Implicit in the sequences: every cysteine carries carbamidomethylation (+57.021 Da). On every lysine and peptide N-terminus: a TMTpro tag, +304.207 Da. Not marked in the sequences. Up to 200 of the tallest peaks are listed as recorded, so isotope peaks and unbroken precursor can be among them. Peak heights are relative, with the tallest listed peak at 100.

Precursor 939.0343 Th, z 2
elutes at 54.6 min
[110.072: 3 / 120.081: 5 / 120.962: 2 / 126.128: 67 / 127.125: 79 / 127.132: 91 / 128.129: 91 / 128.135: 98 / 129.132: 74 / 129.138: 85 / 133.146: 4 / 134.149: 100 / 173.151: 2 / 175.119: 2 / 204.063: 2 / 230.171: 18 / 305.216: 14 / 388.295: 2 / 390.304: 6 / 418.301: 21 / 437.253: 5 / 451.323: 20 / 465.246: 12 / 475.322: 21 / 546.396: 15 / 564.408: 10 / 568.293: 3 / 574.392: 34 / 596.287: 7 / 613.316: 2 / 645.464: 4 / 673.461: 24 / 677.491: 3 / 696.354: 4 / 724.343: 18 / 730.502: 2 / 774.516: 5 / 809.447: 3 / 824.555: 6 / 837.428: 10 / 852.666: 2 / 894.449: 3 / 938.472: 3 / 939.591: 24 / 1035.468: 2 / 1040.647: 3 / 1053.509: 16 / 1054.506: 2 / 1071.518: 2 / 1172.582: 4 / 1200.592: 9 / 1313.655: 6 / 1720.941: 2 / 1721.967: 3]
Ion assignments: 451.323 is y1; 564.408 is y2; 677.491 is y3; 824.555 is y4; 1040.647 is y6; 465.246 is b1; 596.287 is b2; 724.343 is b3; 837.428 is b4; 1053.509 is b6; 1200.592 is b7; 1313.655 is b8; 546.396 is y2-H2O; 437.253 is a1; 568.293 is a2; 696.354 is a3; 1172.582 is a7; 120.081 is F immonium; 305.216 is intact tag; 126.128 is reporter ion; 127.125 is reporter ion; 127.132 is reporter ion; 128.129 is reporter ion; 128.135 is reporter ion; 129.132 is reporter ion; 129.138 is reporter ion; 133.146 is reporter ion; 134.149 is reporter ion; 1054.506 is b6 isotope
Suggested sequence: CMQLTDFILK
Match confidence: secure, 99%
Other candidates: none
PTMs: only the fixed ones | Formula: C72[13C]14H143N15[15N]4O22S2 | Calculated monoisotopic mass: 1876.0448 Da | Backbone bonds with an ion: 8 of 9 | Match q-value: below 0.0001 | Precursor neutral mass: 1876.054 Da

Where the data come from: Sample species: Mus musculus. Enzyme: trypsin. Spectra from Orbitrap Fusion Lumos.